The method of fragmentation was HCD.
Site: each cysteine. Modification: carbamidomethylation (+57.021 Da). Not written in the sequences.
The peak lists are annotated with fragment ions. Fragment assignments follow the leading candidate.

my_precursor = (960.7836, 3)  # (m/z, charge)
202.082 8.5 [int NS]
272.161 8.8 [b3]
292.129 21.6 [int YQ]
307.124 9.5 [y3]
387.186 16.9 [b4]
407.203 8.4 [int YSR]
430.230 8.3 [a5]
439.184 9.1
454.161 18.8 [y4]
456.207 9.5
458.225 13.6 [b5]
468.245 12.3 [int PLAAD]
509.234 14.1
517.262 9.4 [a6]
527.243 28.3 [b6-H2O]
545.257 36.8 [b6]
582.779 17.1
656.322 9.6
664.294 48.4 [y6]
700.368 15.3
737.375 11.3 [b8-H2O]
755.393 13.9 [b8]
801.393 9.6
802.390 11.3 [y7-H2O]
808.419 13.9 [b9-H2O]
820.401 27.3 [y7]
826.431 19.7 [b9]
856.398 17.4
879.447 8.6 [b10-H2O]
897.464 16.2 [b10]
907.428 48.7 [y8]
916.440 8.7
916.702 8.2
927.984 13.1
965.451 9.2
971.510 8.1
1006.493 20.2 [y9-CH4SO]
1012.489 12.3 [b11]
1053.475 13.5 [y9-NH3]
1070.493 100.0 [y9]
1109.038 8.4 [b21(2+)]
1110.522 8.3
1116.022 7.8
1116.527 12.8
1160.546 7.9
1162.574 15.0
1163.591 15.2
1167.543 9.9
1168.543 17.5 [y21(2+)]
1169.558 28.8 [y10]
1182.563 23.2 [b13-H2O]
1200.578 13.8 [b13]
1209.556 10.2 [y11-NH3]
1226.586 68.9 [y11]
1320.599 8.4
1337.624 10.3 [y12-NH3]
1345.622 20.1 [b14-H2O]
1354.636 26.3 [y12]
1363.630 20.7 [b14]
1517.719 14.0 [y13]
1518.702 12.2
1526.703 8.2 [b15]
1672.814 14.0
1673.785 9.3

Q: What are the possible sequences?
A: TGLDASPLAADTSYYQGVYSRPIM(+15.99)NSS (confidence 99%)

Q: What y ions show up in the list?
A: y3, y4, y6, y7, y8, y9, y10, y11, y12, y13 and y21.

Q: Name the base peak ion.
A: That's y9 at m/z 1070.493, in other words the last 9 residues (YSRPIMNSS), charge 1+.

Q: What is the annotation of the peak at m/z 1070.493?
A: What appears at m/z 1070.493 is y9, namely the last 9 residues (YSRPIMNSS), charge 1+.

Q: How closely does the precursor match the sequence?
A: The computed m/z is 960.7834; the error is therefore +0.2 ppm.